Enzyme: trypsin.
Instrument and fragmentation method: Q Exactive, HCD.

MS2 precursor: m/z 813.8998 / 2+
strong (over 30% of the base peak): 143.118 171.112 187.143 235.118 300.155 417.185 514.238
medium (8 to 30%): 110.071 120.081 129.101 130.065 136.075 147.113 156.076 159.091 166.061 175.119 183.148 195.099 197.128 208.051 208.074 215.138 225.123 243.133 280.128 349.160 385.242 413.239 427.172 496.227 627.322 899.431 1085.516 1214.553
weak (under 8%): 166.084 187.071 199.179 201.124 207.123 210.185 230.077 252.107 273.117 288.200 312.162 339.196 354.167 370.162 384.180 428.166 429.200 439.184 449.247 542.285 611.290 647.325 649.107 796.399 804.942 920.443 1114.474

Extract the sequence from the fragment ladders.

The precursor has m/z 813.8998 and charge 2+, which gives a neutral mass of 1625.785 Da.

The y series is read from the C-terminus and starts from water plus a proton (19.018):
y1 166.084: +147.066 = F
y2 280.128: +114.044 = N
y3 417.185: +137.057 = H
y4 514.238: +97.053 = P
y5 627.322: +113.084 = L/I
y(n) 899.431: +272.109 = an open gap
y(n) 1085.516: +186.085 = W
y(n) 1214.553: +129.037 = E
Beyond the last y ion, up to the whole peptide (MH+): 412.24 = an open gap

b series, N-terminal residue first, counted from a proton (1.007):
b2 171.112: +170.105 = possibly A + V, or G + L/I (order not shown)
b3 300.155: +129.043 = E
b4 413.239: +113.084 = L/I
b5 542.285: +129.046 = E

Partial sequence: (170.105 Da)ELEW(272.109 Da)LPHNF. L = Leu or Ile.

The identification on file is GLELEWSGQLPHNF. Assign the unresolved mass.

170.105 Da is GL, whose residues add up to 170.106.
272.109 Da is SGQ, whose residues add up to 272.112.
Total: 1625.784 Da calculated, 1625.785 Da from the precursor.

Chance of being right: 99%
Peak labels: 110.07 is Imm-H | 120.08 is Imm-F | 143.12 is a2 | 159.09 is Imm-W | 166.08 is y1 | 171.11 is b2 | 207.12 is internal PH-CO | 215.14 is internal LE-CO | 225.12 is internal LE-H2O | 235.12 is internal PH | 243.13 is internal LE | 252.11 is internal HN | 273.12 is internal SGQ | 280.13 is y2 | 300.16 is b3 | 349.16 is internal PHN | 385.24 is a4 | 413.24 is b4 | 417.19 is y3 | 496.23 is y4-H2O | 514.24 is y4 | 542.29 is b5 | 627.32 is y5 | 899.43 is y8 | 1085.52 is y9 | 1214.55 is y10